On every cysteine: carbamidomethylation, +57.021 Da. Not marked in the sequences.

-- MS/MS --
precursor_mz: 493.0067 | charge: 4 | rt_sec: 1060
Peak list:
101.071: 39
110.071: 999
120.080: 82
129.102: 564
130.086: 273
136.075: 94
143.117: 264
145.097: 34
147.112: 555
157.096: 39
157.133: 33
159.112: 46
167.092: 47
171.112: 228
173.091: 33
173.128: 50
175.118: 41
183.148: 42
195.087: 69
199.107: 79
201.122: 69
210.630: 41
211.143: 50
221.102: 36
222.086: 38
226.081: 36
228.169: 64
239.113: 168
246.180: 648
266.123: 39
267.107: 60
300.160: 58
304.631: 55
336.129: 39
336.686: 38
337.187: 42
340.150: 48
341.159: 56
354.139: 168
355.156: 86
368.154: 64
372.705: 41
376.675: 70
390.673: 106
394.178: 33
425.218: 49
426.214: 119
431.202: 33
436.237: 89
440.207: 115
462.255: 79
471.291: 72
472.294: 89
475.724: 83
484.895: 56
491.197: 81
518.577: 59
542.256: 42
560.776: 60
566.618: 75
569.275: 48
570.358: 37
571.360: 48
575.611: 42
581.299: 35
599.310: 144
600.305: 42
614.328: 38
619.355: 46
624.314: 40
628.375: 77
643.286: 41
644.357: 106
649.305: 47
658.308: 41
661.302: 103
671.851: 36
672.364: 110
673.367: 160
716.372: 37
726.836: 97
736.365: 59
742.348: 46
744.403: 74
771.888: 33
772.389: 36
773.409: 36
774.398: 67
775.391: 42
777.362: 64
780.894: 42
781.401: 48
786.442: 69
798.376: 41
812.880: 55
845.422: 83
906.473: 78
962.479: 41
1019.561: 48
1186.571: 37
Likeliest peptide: VATHEFGHALGLHHTDVK
Posterior probability: 99%
Competing matches: none found
Mass error: +0.6 ppm
Intensity explained: 62%
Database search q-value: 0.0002
Residues whose order the peaks leave open: V1-A2, F6-G7, T15-D16
Interpreted peaks: 110.071 (imm. H), 246.180 (y2), 129.102 (y1-H2O), 147.112 (y1), 130.086 (y1-NH3), 143.117 (a2), 171.112 (b2), 354.139 (int(HTD)), 239.113 (int(TH)), 599.310 (y5), 440.207 (b8++), 475.724 (b9++), 120.080 (imm. F), 491.197 (int(HHTD)), 462.255 (y4), 906.473 (y8), 566.618 (y15+++), 195.087 (int(GH)), 368.154 (int(THE)), 228.169 (y2-H2O), 267.107 (int(HE)), 560.776 (b11++), 736.365 (y6), 300.160 (y5++), 425.218 (y15++++), 781.401 (y14++ iso1), 1019.561 (y9), 167.092 (int(GH-CO)), 742.348 (b7), 600.305 (y16+++), 780.894 (y14++), 266.123 (int(GHA)), 336.129 (int(HTD-H2O)), 614.328 (y11++), 716.372 (y13++), 772.389 (y14-NH3++), 221.102 (int(TH-H2O)), 581.299 (y5-H2O), 145.097 (int(AT-CO)), 771.888 (y14-H2O++), 173.091 (int(AT)), 431.202 (b8-H2O++)

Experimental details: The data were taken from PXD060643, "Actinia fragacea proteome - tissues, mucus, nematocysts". The analysed material came from Actinia fragacea. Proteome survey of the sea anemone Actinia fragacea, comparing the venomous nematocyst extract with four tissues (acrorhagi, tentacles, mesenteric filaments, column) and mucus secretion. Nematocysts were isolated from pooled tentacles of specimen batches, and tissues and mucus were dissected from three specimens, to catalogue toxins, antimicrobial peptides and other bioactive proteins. Recorded for this sample: extract: SDT buffer protein extract, trypsin digest. The sample was digested using trypsin. Instrument of acquisition: Q Exactive HF.